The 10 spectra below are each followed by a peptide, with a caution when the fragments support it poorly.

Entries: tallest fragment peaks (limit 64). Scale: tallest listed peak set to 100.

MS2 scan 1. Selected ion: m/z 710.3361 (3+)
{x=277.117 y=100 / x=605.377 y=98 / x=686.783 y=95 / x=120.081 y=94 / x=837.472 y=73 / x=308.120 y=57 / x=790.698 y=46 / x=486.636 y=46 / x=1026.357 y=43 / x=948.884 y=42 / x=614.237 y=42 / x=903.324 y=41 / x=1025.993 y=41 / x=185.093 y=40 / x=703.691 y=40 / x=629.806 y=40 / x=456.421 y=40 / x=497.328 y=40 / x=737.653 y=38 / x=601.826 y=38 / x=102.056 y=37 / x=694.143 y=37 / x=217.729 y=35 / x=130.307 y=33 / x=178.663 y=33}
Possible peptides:
1. FEMTPEEEEVATMFAVLR (0.60)
Neutral mass: 2127.986 Da
Matched peaks:
{x=277.117 y=100 b2 / x=605.377 y=98 y5 / x=686.783 y=95 ? / x=120.081 y=94 imm(F) / x=837.472 y=73 y7 / x=308.120 y=57 ? / x=790.698 y=46 ? / x=486.636 y=46 ? / x=1026.357 y=43 ? / x=948.884 y=42 ? / x=614.237 y=42 ? / x=903.324 y=41 ? / x=1025.993 y=41 ? / x=185.093 y=40 ? / x=703.691 y=40 ? / x=629.806 y=40 ? / x=456.421 y=40 ? / x=497.328 y=40 ? / x=737.653 y=38 ? / x=601.826 y=38 ? / x=102.056 y=37 imm(E) / x=694.143 y=37 ? / x=217.729 y=35 ? / x=130.307 y=33 ? / x=178.663 y=33 ?}

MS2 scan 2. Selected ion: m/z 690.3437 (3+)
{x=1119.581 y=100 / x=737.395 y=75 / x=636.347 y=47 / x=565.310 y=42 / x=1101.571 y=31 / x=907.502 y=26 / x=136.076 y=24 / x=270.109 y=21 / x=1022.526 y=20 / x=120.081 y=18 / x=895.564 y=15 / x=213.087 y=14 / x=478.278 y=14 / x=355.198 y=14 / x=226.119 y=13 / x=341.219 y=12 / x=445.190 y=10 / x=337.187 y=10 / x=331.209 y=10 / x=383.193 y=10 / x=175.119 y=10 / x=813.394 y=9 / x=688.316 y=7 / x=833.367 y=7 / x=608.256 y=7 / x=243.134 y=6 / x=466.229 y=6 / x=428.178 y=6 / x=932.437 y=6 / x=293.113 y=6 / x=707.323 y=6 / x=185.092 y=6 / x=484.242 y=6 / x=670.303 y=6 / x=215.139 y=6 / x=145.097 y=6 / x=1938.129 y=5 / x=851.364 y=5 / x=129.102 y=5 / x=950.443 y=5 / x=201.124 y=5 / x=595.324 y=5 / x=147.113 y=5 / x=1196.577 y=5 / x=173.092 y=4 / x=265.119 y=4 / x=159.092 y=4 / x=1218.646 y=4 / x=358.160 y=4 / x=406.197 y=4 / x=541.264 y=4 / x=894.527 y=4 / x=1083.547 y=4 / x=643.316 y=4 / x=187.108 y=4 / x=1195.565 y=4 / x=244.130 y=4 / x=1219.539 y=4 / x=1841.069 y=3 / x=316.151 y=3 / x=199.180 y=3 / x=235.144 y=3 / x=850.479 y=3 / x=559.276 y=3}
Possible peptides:
1. GSVSDIEYVPDGLTASFGVR (0.99)
Monoisotopic mass: 2068.0113 Da
Precursor mass error: -1.0 ppm
Neutral mass: 2068.009 Da
Matched peaks:
{x=1119.581 y=100 y11 / x=737.395 y=75 y7 / x=636.347 y=47 y6 / x=565.310 y=42 y5 / x=1101.571 y=31 y11-H2O / x=907.502 y=26 y9 / x=136.076 y=24 imm(Y) / x=270.109 y=21 int PDG / x=1022.526 y=20 y10 / x=120.081 y=18 imm(F) / x=895.564 y=15 ? / x=213.087 y=14 int PD / x=478.278 y=14 y4 / x=355.198 y=14 ? / x=226.119 y=13 b3-H2O / x=341.219 y=12 ? / x=445.190 y=10 int SDIE / x=337.187 y=10 ? / x=331.209 y=10 y3 / x=383.193 y=10 int PDGL / x=175.119 y=10 y1 / x=813.394 y=9 ? / x=688.316 y=7 b7 / x=833.367 y=7 b8-H2O / x=608.256 y=7 ? / x=243.134 y=6 int IE / x=466.229 y=6 ? / x=428.178 y=6 b5-H2O / x=932.437 y=6 b9-H2O / x=293.113 y=6 int EY / x=707.323 y=6 ? / x=185.092 y=6 int PD-CO / x=484.242 y=6 int PDGLT / x=670.303 y=6 b7-H2O / x=215.139 y=6 int LT / x=145.097 y=6 int TA-CO / x=1938.129 y=5 ? / x=851.364 y=5 ? / x=129.102 y=5 ? / x=950.443 y=5 b9 / x=201.124 y=5 ? / x=595.324 y=5 ? / x=147.113 y=5 ? / x=1196.577 y=5 ? / x=173.092 y=4 int TA / x=265.119 y=4 int EY-CO / x=159.092 y=4 ? / x=1218.646 y=4 y12 / x=358.160 y=4 int DIE / x=406.197 y=4 int IEY / x=541.264 y=4 b6-H2O / x=894.527 y=4 ? / x=1083.547 y=4 ? / x=643.316 y=4 ? / x=187.108 y=4 int SV / x=1195.565 y=4 ? / x=244.130 y=4 b3 / x=1219.539 y=4 b12 / x=1841.069 y=3 ? / x=316.151 y=3 int SDI / x=199.180 y=3 ? / x=235.144 y=3 ? / x=850.479 y=3 y8 / x=559.276 y=3 b6}

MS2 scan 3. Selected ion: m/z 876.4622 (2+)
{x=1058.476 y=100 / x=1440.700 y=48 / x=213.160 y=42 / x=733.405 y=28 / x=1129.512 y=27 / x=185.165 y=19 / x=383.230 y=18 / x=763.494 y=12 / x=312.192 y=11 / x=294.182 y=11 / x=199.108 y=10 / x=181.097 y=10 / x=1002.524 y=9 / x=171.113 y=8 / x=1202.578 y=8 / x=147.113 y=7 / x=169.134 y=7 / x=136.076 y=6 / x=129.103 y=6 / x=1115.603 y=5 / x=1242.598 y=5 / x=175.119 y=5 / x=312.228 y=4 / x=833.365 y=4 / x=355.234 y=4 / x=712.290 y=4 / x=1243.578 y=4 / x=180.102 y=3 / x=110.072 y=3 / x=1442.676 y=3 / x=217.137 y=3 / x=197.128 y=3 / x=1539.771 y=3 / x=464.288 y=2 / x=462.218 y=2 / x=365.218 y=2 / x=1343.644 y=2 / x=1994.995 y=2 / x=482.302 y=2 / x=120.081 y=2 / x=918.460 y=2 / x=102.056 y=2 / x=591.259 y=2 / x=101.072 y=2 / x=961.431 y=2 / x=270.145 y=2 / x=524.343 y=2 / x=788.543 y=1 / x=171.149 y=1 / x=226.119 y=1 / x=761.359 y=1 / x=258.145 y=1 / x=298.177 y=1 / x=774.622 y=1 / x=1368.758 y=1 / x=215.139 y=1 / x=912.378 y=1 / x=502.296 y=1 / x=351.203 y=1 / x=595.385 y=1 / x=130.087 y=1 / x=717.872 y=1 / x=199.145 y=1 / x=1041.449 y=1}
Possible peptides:
1. LVVPTLAPQNQEDAEK (0.99)
Monoisotopic mass: 1750.9101 Da
Precursor mass error: -0.2 ppm
Neutral mass: 1750.910 Da
Matched peaks:
{x=1058.476 y=100 y9 / x=1440.700 y=48 y13 / x=213.160 y=42 b2 / x=733.405 y=28 ? / x=1129.512 y=27 y10 / x=185.165 y=19 a2 / x=383.230 y=18 int PTLA / x=763.494 y=12 ? / x=312.192 y=11 int PTL / x=294.182 y=11 int PTL-H2O / x=199.108 y=10 int PT / x=181.097 y=10 int PT-H2O / x=1002.524 y=9 ? / x=171.113 y=8 int PT-CO / x=1202.578 y=8 ? / x=147.113 y=7 y1 / x=169.134 y=7 int VP-CO / x=136.076 y=6 ? / x=129.103 y=6 y1-H2O / x=1115.603 y=5 ? / x=1242.598 y=5 y11 / x=175.119 y=5 ? / x=312.228 y=4 b3 / x=833.365 y=4 y7 / x=355.234 y=4 ? / x=712.290 y=4 int PQNQED / x=1243.578 y=4 ? / x=180.102 y=3 ? / x=110.072 y=3 ? / x=1442.676 y=3 ? / x=217.137 y=3 ? / x=197.128 y=3 int VP / x=1539.771 y=3 y14 / x=464.288 y=2 ? / x=462.218 y=2 y4 / x=365.218 y=2 ? / x=1343.644 y=2 y12 / x=1994.995 y=2 ? / x=482.302 y=2 ? / x=120.081 y=2 ? / x=918.460 y=2 ? / x=102.056 y=2 imm(E) / x=591.259 y=2 y5 / x=101.072 y=2 imm(Q) / x=961.431 y=2 y8 / x=270.145 y=2 ? / x=524.343 y=2 ? / x=788.543 y=1 ? / x=171.149 y=1 int VV-CO / x=226.119 y=1 int PQ / x=761.359 y=1 ? / x=258.145 y=1 y2-H2O / x=298.177 y=1 int VPT / x=774.622 y=1 ? / x=1368.758 y=1 ? / x=215.139 y=1 int TL / x=912.378 y=1 ? / x=502.296 y=1 ? / x=351.203 y=1 ? / x=595.385 y=1 ? / x=130.087 y=1 y1-NH3 / x=717.872 y=1 ? / x=199.145 y=1 int VV / x=1041.449 y=1 y9-NH3}

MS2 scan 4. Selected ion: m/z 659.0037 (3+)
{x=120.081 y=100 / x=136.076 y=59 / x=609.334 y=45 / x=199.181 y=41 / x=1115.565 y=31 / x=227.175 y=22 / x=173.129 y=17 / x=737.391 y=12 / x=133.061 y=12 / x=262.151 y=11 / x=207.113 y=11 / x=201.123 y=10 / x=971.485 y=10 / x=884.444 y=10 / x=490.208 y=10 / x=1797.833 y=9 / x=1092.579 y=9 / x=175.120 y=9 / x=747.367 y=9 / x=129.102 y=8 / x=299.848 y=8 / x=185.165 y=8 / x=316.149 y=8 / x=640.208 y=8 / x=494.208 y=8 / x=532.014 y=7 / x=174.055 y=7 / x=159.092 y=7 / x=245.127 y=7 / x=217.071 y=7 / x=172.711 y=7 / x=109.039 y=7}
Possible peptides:
1. YDGQIAVLGSSFQSFLSR (0.90)
Monoisotopic mass: 1973.9847 Da
Precursor mass error: +2.3 ppm
Neutral mass: 1973.989 Da
Matched peaks:
{x=120.081 y=100 imm(F) / x=136.076 y=59 imm(Y) / x=609.334 y=45 y5 / x=199.181 y=41 ? / x=1115.565 y=31 y10 / x=227.175 y=22 ? / x=173.129 y=17 int LS-CO / x=737.391 y=12 y6 / x=133.061 y=12 ? / x=262.151 y=11 y2 / x=207.113 y=11 ? / x=201.123 y=10 int LS / x=971.485 y=10 y8 / x=884.444 y=10 ? / x=490.208 y=10 ? / x=1797.833 y=9 ? / x=1092.579 y=9 ? / x=175.120 y=9 y1 / x=747.367 y=9 b7 / x=129.102 y=8 ? / x=299.848 y=8 ? / x=185.165 y=8 ? / x=316.149 y=8 ? / x=640.208 y=8 ? / x=494.208 y=8 ? / x=532.014 y=7 ? / x=174.055 y=7 ? / x=159.092 y=7 ? / x=245.127 y=7 y2-NH3 / x=217.071 y=7 ? / x=172.711 y=7 ? / x=109.039 y=7 ?}

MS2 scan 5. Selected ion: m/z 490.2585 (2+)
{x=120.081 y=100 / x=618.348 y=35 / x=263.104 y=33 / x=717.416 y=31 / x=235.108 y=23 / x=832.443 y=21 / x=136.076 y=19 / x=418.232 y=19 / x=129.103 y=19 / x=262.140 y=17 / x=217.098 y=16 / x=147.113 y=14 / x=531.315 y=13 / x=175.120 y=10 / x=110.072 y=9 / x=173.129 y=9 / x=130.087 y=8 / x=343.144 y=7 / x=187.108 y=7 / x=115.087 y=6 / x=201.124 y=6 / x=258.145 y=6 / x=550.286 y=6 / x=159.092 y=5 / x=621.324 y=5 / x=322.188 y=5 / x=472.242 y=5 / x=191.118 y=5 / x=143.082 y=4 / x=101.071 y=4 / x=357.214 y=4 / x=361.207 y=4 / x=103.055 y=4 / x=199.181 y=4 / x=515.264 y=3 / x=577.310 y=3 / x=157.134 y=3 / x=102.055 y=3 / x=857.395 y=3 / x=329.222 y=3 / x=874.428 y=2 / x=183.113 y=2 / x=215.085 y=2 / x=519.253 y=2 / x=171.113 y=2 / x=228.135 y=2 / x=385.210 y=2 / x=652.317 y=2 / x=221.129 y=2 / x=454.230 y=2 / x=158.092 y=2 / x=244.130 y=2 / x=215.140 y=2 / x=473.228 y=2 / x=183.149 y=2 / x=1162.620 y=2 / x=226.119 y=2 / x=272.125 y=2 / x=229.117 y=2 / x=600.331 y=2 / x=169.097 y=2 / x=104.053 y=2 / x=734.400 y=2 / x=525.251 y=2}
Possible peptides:
1. FDVSLGVDK (0.99)
Monoisotopic mass: 978.5022 Da
Precursor mass error: +0.2 ppm
Neutral mass: 978.502 Da
Matched peaks:
{x=120.081 y=100 imm(F) / x=618.348 y=35 y6 / x=263.104 y=33 b2 / x=717.416 y=31 y7 / x=235.108 y=23 a2 / x=832.443 y=21 y8 / x=136.076 y=19 ? / x=418.232 y=19 y4 / x=129.103 y=19 y1-H2O / x=262.140 y=17 y2 / x=217.098 y=16 ? / x=147.113 y=14 y1 / x=531.315 y=13 y5 / x=175.120 y=10 ? / x=110.072 y=9 ? / x=173.129 y=9 int SL-CO / x=130.087 y=8 y1-NH3 / x=343.144 y=7 ? / x=187.108 y=7 int VS / x=115.087 y=6 ? / x=201.124 y=6 int SL / x=258.145 y=6 int SLG / x=550.286 y=6 ? / x=159.092 y=5 ? / x=621.324 y=5 ? / x=322.188 y=5 ? / x=472.242 y=5 ? / x=191.118 y=5 ? / x=143.082 y=4 ? / x=101.071 y=4 ? / x=357.214 y=4 int VSLG / x=361.207 y=4 y3 / x=103.055 y=4 ? / x=199.181 y=4 ? / x=515.264 y=3 ? / x=577.310 y=3 ? / x=157.134 y=3 ? / x=102.055 y=3 ? / x=857.395 y=3 ? / x=329.222 y=3 ? / x=874.428 y=2 ? / x=183.113 y=2 int SL-H2O / x=215.085 y=2 ? / x=519.253 y=2 ? / x=171.113 y=2 int LG / x=228.135 y=2 ? / x=385.210 y=2 int LGVD / x=652.317 y=2 ? / x=221.129 y=2 ? / x=454.230 y=2 ? / x=158.092 y=2 ? / x=244.130 y=2 y2-H2O / x=215.140 y=2 ? / x=473.228 y=2 ? / x=183.149 y=2 ? / x=1162.620 y=2 ? / x=226.119 y=2 ? / x=272.125 y=2 int GVD / x=229.117 y=2 ? / x=600.331 y=2 y6-H2O / x=169.097 y=2 int VS-H2O / x=104.053 y=2 ? / x=734.400 y=2 ? / x=525.251 y=2 ?}

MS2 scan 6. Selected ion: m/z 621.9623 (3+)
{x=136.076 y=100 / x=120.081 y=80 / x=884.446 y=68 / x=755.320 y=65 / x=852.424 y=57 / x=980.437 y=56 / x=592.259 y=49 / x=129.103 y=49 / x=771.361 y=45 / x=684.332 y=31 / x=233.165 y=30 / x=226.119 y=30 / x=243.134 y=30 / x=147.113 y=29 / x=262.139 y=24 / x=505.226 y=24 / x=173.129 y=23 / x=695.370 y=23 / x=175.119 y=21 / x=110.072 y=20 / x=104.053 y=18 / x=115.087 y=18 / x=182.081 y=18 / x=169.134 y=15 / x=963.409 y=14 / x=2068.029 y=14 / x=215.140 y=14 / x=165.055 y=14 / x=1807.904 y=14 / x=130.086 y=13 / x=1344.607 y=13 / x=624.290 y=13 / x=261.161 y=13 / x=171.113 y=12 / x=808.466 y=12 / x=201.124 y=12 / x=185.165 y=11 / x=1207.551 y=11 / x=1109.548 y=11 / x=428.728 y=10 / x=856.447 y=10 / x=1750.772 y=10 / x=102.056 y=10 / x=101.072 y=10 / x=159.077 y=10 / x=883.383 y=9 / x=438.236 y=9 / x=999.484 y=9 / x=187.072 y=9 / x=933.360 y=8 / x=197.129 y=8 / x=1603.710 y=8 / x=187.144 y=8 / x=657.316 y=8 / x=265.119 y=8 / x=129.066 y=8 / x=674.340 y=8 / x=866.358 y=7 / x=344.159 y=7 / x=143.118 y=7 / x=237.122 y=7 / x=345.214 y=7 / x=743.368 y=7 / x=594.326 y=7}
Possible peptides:
1. IFC(cam)VHGGLPQYSGGEDK (0.99)
Monoisotopic mass: 1862.8621 Da
Precursor mass error: +1.6 ppm
Neutral mass: 1862.865 Da
Matched peaks:
{x=136.076 y=100 imm(Y) / x=120.081 y=80 imm(F) / x=884.446 y=68 b8 / x=755.320 y=65 y7 / x=852.424 y=57 ? / x=980.437 y=56 y9 / x=592.259 y=49 y6 / x=129.103 y=49 y1-H2O / x=771.361 y=45 b7 / x=684.332 y=31 ? / x=233.165 y=30 a2 / x=226.119 y=30 int PQ / x=243.134 y=30 ? / x=147.113 y=29 y1 / x=262.139 y=24 y2 / x=505.226 y=24 y5 / x=173.129 y=23 ? / x=695.370 y=23 ? / x=175.119 y=21 ? / x=110.072 y=20 imm(H) / x=104.053 y=18 ? / x=115.087 y=18 ? / x=182.081 y=18 ? / x=169.134 y=15 ? / x=963.409 y=14 y9-NH3 / x=2068.029 y=14 ? / x=215.140 y=14 ? / x=165.055 y=14 ? / x=1807.904 y=14 ? / x=130.086 y=13 y1-NH3 / x=1344.607 y=13 y13 / x=624.290 y=13 ? / x=261.161 y=13 b2 / x=171.113 y=12 int GL / x=808.466 y=12 ? / x=201.124 y=12 ? / x=185.165 y=11 ? / x=1207.551 y=11 y12 / x=1109.548 y=11 b10 / x=428.728 y=10 ? / x=856.447 y=10 a8 / x=1750.772 y=10 y16 / x=102.056 y=10 imm(E) / x=101.072 y=10 imm(Q) / x=159.077 y=10 int GE-CO / x=883.383 y=9 y8 / x=438.236 y=9 ? / x=999.484 y=9 ? / x=187.072 y=9 int GE / x=933.360 y=8 ? / x=197.129 y=8 ? / x=1603.710 y=8 y15 / x=187.144 y=8 ? / x=657.316 y=8 b5 / x=265.119 y=8 ? / x=129.066 y=8 ? / x=674.340 y=8 ? / x=866.358 y=7 y8-NH3 / x=344.159 y=7 ? / x=143.118 y=7 int GL-CO / x=237.122 y=7 ? / x=345.214 y=7 ? / x=743.368 y=7 a7 / x=594.326 y=7 ?}

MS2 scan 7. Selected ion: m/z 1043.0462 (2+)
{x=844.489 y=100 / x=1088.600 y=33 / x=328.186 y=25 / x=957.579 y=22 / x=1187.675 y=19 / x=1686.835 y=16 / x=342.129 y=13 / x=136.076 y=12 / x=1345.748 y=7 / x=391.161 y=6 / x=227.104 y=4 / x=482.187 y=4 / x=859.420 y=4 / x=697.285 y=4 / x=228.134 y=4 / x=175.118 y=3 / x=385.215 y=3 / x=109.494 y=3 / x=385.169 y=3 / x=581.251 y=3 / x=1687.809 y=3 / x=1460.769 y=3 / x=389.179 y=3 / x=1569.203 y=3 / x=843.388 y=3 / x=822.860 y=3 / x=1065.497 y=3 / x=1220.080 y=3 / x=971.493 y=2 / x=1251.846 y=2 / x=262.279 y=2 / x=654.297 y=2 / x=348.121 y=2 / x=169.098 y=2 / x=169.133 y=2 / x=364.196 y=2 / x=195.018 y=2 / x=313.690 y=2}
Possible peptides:
1. VDIAPEDGTVMLPGSITITR (0.90)
Monoisotopic mass: 2084.0824 Da
Precursor mass error: -2.2 ppm
Neutral mass: 2084.078 Da
Matched peaks:
{x=844.489 y=100 y8 / x=1088.600 y=33 y10 / x=328.186 y=25 b3 / x=957.579 y=22 y9 / x=1187.675 y=19 y11 / x=1686.835 y=16 ? / x=342.129 y=13 int PED / x=136.076 y=12 ? / x=1345.748 y=7 y13 / x=391.161 y=6 ? / x=227.104 y=4 int PE / x=482.187 y=4 ? / x=859.420 y=4 ? / x=697.285 y=4 ? / x=228.134 y=4 ? / x=175.118 y=3 y1 / x=385.215 y=3 ? / x=109.494 y=3 ? / x=385.169 y=3 ? / x=581.251 y=3 ? / x=1687.809 y=3 ? / x=1460.769 y=3 y14 / x=389.179 y=3 ? / x=1569.203 y=3 ? / x=843.388 y=3 ? / x=822.860 y=3 ? / x=1065.497 y=3 ? / x=1220.080 y=3 ? / x=971.493 y=2 ? / x=1251.846 y=2 ? / x=262.279 y=2 ? / x=654.297 y=2 ? / x=348.121 y=2 ? / x=169.098 y=2 int AP / x=169.133 y=2 ? / x=364.196 y=2 ? / x=195.018 y=2 ? / x=313.690 y=2 ?}

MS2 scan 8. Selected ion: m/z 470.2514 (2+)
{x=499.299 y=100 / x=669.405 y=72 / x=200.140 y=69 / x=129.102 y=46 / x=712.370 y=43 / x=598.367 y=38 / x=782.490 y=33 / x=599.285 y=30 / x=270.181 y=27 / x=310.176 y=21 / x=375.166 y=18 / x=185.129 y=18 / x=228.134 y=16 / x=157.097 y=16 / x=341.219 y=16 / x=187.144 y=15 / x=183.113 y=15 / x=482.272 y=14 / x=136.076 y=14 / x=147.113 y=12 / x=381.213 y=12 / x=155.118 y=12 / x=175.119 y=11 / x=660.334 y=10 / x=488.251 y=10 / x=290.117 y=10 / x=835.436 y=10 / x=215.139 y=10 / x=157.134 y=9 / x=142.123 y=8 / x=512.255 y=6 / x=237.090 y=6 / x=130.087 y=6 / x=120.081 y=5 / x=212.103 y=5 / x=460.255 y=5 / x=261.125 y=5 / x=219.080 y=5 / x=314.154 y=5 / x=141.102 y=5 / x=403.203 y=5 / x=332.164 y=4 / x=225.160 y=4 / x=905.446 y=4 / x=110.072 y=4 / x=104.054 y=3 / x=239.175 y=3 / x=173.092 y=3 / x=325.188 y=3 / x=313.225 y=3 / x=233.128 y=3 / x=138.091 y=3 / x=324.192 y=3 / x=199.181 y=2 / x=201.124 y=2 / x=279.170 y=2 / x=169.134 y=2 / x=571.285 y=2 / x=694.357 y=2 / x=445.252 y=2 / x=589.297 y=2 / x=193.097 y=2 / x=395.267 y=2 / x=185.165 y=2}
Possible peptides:
1. NLLSMAYK (0.99)
Monoisotopic mass: 938.4895 Da
Precursor mass error: -1.4 ppm
Neutral mass: 938.488 Da
Matched peaks:
{x=499.299 y=100 ? / x=669.405 y=72 ? / x=200.140 y=69 a2 / x=129.102 y=46 y1-H2O / x=712.370 y=43 y6 / x=598.367 y=38 ? / x=782.490 y=33 ? / x=599.285 y=30 y5 / x=270.181 y=27 ? / x=310.176 y=21 y2 / x=375.166 y=18 ? / x=185.129 y=18 ? / x=228.134 y=16 b2 / x=157.097 y=16 ? / x=341.219 y=16 b3 / x=187.144 y=15 ? / x=183.113 y=15 ? / x=482.272 y=14 ? / x=136.076 y=14 imm(Y) / x=147.113 y=12 y1 / x=381.213 y=12 y3 / x=155.118 y=12 ? / x=175.119 y=11 ? / x=660.334 y=10 ? / x=488.251 y=10 ? / x=290.117 y=10 int SMA / x=835.436 y=10 ? / x=215.139 y=10 ? / x=157.134 y=9 ? / x=142.123 y=8 ? / x=512.255 y=6 y4 / x=237.090 y=6 ? / x=130.087 y=6 y1-NH3 / x=120.081 y=5 ? / x=212.103 y=5 ? / x=460.255 y=5 ? / x=261.125 y=5 ? / x=219.080 y=5 ? / x=314.154 y=5 int LSM-H2O / x=141.102 y=5 ? / x=403.203 y=5 int LSMA / x=332.164 y=4 int LSM / x=225.160 y=4 ? / x=905.446 y=4 ? / x=110.072 y=4 ? / x=104.054 y=3 imm(M) / x=239.175 y=3 ? / x=173.092 y=3 ? / x=325.188 y=3 ? / x=313.225 y=3 a3 / x=233.128 y=3 ? / x=138.091 y=3 ? / x=324.192 y=3 b3-NH3 / x=199.181 y=2 ? / x=201.124 y=2 ? / x=279.170 y=2 ? / x=169.134 y=2 ? / x=571.285 y=2 ? / x=694.357 y=2 y6-H2O / x=445.252 y=2 int LLSM / x=589.297 y=2 ? / x=193.097 y=2 ? / x=395.267 y=2 ? / x=185.165 y=2 ?}

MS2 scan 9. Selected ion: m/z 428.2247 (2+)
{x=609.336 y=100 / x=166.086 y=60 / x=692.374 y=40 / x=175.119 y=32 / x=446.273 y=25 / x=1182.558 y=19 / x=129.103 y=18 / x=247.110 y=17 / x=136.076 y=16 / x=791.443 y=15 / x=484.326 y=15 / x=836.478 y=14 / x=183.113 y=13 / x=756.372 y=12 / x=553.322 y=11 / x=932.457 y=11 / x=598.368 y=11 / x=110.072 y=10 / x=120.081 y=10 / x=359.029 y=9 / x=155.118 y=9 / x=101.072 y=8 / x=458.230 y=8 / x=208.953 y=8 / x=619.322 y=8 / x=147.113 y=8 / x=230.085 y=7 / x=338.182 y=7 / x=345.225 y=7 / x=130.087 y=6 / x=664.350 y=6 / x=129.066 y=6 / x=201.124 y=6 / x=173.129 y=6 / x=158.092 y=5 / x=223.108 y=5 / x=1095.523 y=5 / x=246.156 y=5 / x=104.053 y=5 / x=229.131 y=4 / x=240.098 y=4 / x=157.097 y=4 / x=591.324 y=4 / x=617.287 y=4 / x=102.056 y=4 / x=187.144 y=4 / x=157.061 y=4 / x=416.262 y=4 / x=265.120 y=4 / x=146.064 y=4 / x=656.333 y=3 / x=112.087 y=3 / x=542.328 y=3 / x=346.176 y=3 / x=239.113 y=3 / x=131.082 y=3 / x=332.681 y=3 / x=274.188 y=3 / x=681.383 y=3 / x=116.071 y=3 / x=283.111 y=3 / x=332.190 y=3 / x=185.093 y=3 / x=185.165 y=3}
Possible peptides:
1. VM(ox)YTVAR (0.99)
Monoisotopic mass: 854.4320 Da
Precursor mass error: +3.3 ppm
Neutral mass: 854.435 Da
Matched peaks:
{x=609.336 y=100 y5 / x=166.086 y=60 ? / x=692.374 y=40 y6-CH4SO / x=175.119 y=32 y1 / x=446.273 y=25 y4 / x=1182.558 y=19 ? / x=129.103 y=18 ? / x=247.110 y=17 b2 / x=136.076 y=16 imm(Y) / x=791.443 y=15 ? / x=484.326 y=15 ? / x=836.478 y=14 ? / x=183.113 y=13 b2-CH4SO / x=756.372 y=12 y6 / x=553.322 y=11 ? / x=932.457 y=11 ? / x=598.368 y=11 ? / x=110.072 y=10 ? / x=120.081 y=10 ? / x=359.029 y=9 ? / x=155.118 y=9 ? / x=101.072 y=8 ? / x=458.230 y=8 ? / x=208.953 y=8 ? / x=619.322 y=8 ? / x=147.113 y=8 ? / x=230.085 y=7 ? / x=338.182 y=7 ? / x=345.225 y=7 y3 / x=130.087 y=6 ? / x=664.350 y=6 ? / x=129.066 y=6 ? / x=201.124 y=6 ? / x=173.129 y=6 ? / x=158.092 y=5 y1-NH3 / x=223.108 y=5 ? / x=1095.523 y=5 ? / x=246.156 y=5 y2 / x=104.053 y=5 imm(M) / x=229.131 y=4 y2-NH3 / x=240.098 y=4 ? / x=157.097 y=4 ? / x=591.324 y=4 y5-H2O / x=617.287 y=4 ? / x=102.056 y=4 ? / x=187.144 y=4 ? / x=157.061 y=4 ? / x=416.262 y=4 ? / x=265.120 y=4 ? / x=146.064 y=4 ? / x=656.333 y=3 ? / x=112.087 y=3 imm(R-NH3) / x=542.328 y=3 ? / x=346.176 y=3 b3-CH4SO / x=239.113 y=3 ? / x=131.082 y=3 ? / x=332.681 y=3 ? / x=274.188 y=3 ? / x=681.383 y=3 ? / x=116.071 y=3 ? / x=283.111 y=3 ? / x=332.190 y=3 ? / x=185.093 y=3 ? / x=185.165 y=3 ?}

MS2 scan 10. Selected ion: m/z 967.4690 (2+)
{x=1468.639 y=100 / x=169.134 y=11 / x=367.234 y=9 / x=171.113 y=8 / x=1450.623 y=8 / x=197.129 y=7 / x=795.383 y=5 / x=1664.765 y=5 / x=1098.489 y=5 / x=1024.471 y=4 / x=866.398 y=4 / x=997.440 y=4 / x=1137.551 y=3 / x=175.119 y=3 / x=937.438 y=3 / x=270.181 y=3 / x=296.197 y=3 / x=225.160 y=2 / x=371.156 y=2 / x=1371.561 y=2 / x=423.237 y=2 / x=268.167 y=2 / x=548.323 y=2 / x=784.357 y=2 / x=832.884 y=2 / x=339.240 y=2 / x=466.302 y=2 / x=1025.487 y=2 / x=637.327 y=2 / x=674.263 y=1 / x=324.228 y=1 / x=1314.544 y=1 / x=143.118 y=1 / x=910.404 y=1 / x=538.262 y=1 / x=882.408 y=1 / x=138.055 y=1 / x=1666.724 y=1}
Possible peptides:
1. VAVPVPGSETSDC(cam)SPIYR (0.99)
Monoisotopic mass: 1932.9251 Da
Precursor mass error: -0.9 ppm
Neutral mass: 1932.923 Da
Matched peaks:
{x=1468.639 y=100 y13 / x=169.134 y=11 int VP-CO / x=367.234 y=9 b4 / x=171.113 y=8 b2 / x=1450.623 y=8 y13-H2O / x=197.129 y=7 int VP / x=795.383 y=5 y6 / x=1664.765 y=5 y15 / x=1098.489 y=5 y9 / x=1024.471 y=4 ? / x=866.398 y=4 ? / x=997.440 y=4 y8 / x=1137.551 y=3 ? / x=175.119 y=3 y1 / x=937.438 y=3 ? / x=270.181 y=3 b3 / x=296.197 y=3 int VPV / x=225.160 y=2 ? / x=371.156 y=2 int PGSE / x=1371.561 y=2 ? / x=423.237 y=2 ? / x=268.167 y=2 int AVP / x=548.323 y=2 y4 / x=784.357 y=2 y14 2+ / x=832.884 y=2 y15 2+ / x=339.240 y=2 a4 / x=466.302 y=2 b5 / x=1025.487 y=2 ? / x=637.327 y=2 ? / x=674.263 y=1 ? / x=324.228 y=1 ? / x=1314.544 y=1 ? / x=143.118 y=1 a2 / x=910.404 y=1 y7 / x=538.262 y=1 ? / x=882.408 y=1 y16 2+ / x=138.055 y=1 ? / x=1666.724 y=1 ?}

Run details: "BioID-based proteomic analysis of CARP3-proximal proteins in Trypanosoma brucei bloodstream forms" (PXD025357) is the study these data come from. Sample from Trypanosoma brucei. The digestion used trypsin. Acquired on Q Exactive. Fragments with a clear isotope pattern were recalculated as singly charged ions.